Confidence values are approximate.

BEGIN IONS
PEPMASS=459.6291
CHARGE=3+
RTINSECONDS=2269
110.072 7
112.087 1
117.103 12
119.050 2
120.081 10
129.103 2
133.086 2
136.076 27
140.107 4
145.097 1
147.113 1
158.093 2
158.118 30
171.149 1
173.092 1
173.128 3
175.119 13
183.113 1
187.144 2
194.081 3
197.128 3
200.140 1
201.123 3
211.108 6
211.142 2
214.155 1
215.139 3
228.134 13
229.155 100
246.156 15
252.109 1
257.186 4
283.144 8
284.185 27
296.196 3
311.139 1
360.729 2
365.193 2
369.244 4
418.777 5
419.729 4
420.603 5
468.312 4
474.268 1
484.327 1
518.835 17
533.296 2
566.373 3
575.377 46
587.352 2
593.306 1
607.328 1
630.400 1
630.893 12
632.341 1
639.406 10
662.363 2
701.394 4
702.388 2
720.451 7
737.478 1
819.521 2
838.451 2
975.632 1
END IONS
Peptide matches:
#1 VQLTVVPRPVLR (99%)
Mods: none
Theoretical neutral mass: 1375.8664 Da
Bonds covered: 8 of 11
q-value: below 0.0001
Protein: Lipoprotein (MXAN_2563, Q1D991)
Residues: 100-111
Taxon: Myxococcus xanthus
Neutral mass: 1375.865 Da
Order taken from the database: P7-R8, P9-L11
Identified fragments:
112.087,R-17 immonium
158.093,y1-17
175.119,y1
200.140,a2
211.108,b2-17
228.134,b2
296.196,int. VVP
360.729,y6-17^2
369.244,y6^2
418.777,y7^2
468.312,y8^2
484.327,y4
518.835,y9^2
566.373,y10-18^2
575.377,y10^2
630.400,y11-18^2
630.893,y11-17^2
639.406,y11^2
720.451,y6-17
737.478,y6
819.521,y7-17
Probably mixed in: YFAGVHNLLDAR, 3+, precursor 459.24. Ions: y2 246.156, b2 311.139, y4 474.268, y5 587.352, y6 701.394, y7 838.451

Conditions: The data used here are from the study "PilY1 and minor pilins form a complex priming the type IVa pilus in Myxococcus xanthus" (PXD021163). The sample material stems from Myxococcus xanthus DK 1622. Sample details: strain: DK1622 derivative. Proteolytic enzyme: trypsin. Acquisition was done on Q Exactive.